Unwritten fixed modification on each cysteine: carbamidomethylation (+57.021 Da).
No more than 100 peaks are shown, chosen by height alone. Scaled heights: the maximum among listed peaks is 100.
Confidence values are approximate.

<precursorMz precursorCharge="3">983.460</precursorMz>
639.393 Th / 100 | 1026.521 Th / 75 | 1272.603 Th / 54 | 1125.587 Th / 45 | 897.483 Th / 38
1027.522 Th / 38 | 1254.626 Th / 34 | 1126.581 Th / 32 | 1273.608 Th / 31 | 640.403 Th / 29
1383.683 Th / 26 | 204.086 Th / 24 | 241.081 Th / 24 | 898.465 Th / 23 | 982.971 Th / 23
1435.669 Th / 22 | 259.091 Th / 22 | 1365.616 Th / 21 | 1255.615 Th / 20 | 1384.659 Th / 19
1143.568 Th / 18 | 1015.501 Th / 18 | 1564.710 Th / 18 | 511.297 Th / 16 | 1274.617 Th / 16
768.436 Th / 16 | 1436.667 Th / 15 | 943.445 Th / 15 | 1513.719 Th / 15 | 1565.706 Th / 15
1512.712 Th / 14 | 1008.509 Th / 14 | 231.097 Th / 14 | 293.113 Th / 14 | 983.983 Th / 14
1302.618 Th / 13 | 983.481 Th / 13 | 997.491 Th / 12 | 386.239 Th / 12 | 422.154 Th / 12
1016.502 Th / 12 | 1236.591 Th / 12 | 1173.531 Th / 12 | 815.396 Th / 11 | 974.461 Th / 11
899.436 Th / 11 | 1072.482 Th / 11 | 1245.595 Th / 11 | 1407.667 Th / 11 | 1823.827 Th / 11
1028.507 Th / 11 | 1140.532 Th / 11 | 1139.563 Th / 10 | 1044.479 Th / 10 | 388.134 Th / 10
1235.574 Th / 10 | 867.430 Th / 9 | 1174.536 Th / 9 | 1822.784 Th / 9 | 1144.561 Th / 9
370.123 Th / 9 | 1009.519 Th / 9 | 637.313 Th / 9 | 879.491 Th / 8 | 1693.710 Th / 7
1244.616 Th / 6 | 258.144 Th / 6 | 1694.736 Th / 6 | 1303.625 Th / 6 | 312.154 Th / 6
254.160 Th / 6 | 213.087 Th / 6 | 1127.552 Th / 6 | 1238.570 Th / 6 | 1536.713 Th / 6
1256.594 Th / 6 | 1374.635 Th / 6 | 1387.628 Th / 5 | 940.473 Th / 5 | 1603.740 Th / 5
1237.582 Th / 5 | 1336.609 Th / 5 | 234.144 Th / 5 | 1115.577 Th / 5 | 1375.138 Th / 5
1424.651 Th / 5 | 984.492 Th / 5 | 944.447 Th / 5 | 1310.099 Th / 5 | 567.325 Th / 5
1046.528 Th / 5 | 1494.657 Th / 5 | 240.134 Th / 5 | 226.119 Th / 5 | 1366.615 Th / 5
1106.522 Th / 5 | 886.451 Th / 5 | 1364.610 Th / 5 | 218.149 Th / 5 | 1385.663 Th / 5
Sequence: VTEGTIREEQEYEEEVEEEPRPAAK picked at isotope +1
Assignment confidence: 90%
Mods: none
Molecular formula: C124H195N33O50
Calculated monoisotopic mass: 2946.3731 Da
Bonds covered: 15 of 24
Protein match: Band 4.1-like protein 2 (EPB41L2, O43491)
Position in protein: 762-786
Organism: Homo sapiens
Stretches of unproven order: T2-E8, P20-R21, P22-A23, A24-K25
Assigned peaks: [(639.393, "y6"), (1026.521, "y9"), (1272.603, "b11"), (1125.587, "y10"), (897.483, "y8"), (1027.522, "y9 13C"), (1254.626, "y11"), (1126.581, "y10 13C"), (1273.608, "b11 13C"), (640.403, "y6 13C"), (1383.683, "y12"), (241.081, "int EE-H2O"), (1435.669, "b12"), (259.091, "int EE"), (1365.616, "b23^2"), (1143.568, "b10"), (1015.501, "b9"), (1564.710, "b13"), (1274.617, "b11 13C2"), (768.436, "y7"), (1436.667, "b12 13C"), (1513.719, "y13 13C"), (1565.706, "b13 13C"), (1512.712, "y13"), (1008.509, "y9-H2O"), (231.097, "int TE"), (293.113, "int EY"), (997.491, "b9-H2O"), (386.239, "y4"), (422.154, "int EYE"), (1016.502, "b9 13C"), (1407.667, "a12"), (388.134, "int EEE"), (1822.784, "b15"), (1144.561, "b10 13C"), (370.123, "int EEE-H2O"), (1009.519, "y9-H2O 13C"), (1244.616, "a11"), (312.154, "b3-H2O"), (254.160, "int PR"), (213.087, "int TE-H2O"), (1536.713, "a13"), (1424.651, "y24^2"), (240.134, "int PAA"), (886.451, "b8"), (218.149, "y2")]

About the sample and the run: Source species: Homo sapiens. Cryosections lysed in urea/ammonium bicarbonate, reduced, alkylated, trypsin digested; SCX microspin fractionation with KCl step elution (0–500 mM), C18 desalting; nano-LC C18 50 cm 3 h gradient, Q Exactive top10 DDA HCD. Sample conditions: material: lymph node metastasis tissue; clinical group: metastatic melanoma; extract: tryptic peptides, SCX fractionated; method: nano-LC C18, Q Exactive top10 DDA; fraction: SCX fraction 500 mM KCl. Digestion was done with trypsin. Fragment ions were generated by HCD.